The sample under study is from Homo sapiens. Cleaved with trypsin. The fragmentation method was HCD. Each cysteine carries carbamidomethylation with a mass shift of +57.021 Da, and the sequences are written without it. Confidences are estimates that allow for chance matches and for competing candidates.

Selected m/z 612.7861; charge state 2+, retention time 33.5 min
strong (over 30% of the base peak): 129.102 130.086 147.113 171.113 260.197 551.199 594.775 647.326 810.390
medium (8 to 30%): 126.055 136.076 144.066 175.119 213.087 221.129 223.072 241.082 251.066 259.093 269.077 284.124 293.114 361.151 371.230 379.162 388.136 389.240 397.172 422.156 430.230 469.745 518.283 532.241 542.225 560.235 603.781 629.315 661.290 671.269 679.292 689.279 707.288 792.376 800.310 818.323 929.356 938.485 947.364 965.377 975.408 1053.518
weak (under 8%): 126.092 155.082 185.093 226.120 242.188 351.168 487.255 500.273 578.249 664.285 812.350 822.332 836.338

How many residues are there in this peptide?
Number of residues: 9.

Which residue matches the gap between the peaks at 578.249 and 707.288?
The observed gap, 129.039, agrees with the residue mass of glutamate (E), 129.043.

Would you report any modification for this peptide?
Yes, acetylation on the N-terminus.

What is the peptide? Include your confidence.
#1 [Acetyl]-EDKYEEEIK, very strong, 99%

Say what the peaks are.
129.10  y1-H2O
147.11  y1
810.39  y6
260.20  y2
130.09  y1-NH3
647.33  y5
551.20  internal-YEEE
938.49  y7
603.78  parent-H2O++
259.09  a2
136.08  Imm-Y
518.28  y4
560.24  b4-H2O
947.36  b7-H2O
689.28  b5-H2O
397.17  b3-H2O
388.14  internal-EEE
144.07  a1
818.32  b6-H2O
293.11  internal-YE
371.23  y3-H2O
269.08  b2-H2O
965.38  b7
629.32  y5-H2O
422.16  internal-YEE
389.24  y3
679.29  a5
792.38  y6-H2O
707.29  b5
469.75  y7++
1053.52  y8
500.27  y4-H2O
578.25  b4
242.19  y2-H2O
836.34  b6

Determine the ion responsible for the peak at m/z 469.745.
m/z 469.745 is identified as y7++, representing the last 7 residues (KYEEEIK), charge 2+.

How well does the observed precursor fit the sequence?
By calculation the m/z is 612.7852, which means an error of +1.5 ppm.